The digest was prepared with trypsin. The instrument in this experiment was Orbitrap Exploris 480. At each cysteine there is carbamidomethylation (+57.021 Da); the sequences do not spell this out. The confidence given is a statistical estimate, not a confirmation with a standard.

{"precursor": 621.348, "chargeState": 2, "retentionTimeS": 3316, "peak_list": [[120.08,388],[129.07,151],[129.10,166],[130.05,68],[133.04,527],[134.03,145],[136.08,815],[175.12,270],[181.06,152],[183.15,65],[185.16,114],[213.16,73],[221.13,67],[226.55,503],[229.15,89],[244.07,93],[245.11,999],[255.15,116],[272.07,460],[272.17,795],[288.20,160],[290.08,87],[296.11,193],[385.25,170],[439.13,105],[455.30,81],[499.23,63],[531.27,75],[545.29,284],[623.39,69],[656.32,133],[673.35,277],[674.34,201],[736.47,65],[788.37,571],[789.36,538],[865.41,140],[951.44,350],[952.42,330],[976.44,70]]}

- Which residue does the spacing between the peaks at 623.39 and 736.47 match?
  With a residue mass of 113.08, leucine or isoleucine (L/I) matches the gap of 113.08.

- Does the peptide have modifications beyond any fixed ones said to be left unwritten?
  Modifications to report: none.

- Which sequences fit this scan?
  LVKNPAIFNPE [99%]

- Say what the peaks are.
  {"120.08": "Imm-F", "130.05": "y1-H2O", "185.16": "a2", "213.16": "b2", "245.11": "y2", "455.30": "b4", "623.39": "b6", "736.47": "b7"}

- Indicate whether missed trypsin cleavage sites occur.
  Missed cleavage count: 1; located after K3.

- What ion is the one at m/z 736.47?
  The ion observed at m/z 736.47 is b7. It represents the first 7 residues (LVKNPAI), charge 1+.

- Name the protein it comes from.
  Glutamate--tRNA ligase (gltX, A0ABX5QQB2), residues 310 to 320.

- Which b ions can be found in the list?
  b2, b4, b6 and b7.